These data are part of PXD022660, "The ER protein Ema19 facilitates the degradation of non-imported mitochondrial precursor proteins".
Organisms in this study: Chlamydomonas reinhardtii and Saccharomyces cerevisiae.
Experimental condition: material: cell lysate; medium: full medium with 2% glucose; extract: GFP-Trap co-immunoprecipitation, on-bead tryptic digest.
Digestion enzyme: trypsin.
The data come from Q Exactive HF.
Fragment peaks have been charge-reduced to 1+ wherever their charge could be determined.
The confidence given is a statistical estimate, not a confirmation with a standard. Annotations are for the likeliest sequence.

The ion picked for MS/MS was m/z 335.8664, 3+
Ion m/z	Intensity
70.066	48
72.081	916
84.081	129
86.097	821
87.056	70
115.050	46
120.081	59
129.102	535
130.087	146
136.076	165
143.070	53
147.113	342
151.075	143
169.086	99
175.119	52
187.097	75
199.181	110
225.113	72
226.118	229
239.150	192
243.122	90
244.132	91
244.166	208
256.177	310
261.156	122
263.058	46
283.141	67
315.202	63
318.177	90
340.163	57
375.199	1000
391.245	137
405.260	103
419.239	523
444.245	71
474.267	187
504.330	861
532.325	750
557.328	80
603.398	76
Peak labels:
147.113: y1 +K
261.156: y2 +N
318.177: y3 +G
375.199: y4 +G
474.267: y5 +V
256.177: b2 +VR
419.239: b3 +Y
532.325: b4 +L
129.102: y1-H2O
130.087: y1-NH3
244.132: y2-NH3
239.150: b2-NH3
120.081: b2-NH3^2
391.245: a3
504.330: a4
115.050: int(GG)
72.081: immonium V
84.081: immonium K-NH3
86.097: immonium L/I
87.056: immonium N
136.076: immonium Y
Proposed peptide: VRYLVGGNK
Certainty: very high
Mods: none | Molecular formula: C45H76N14O12 | Precursor mass error: +0.7 ppm | Intensity explained: 81% | Cleavages seen: 7 of 8 | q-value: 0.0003 | Observed mass: 1004.577 Da | Stretches of unproven order: V1-R2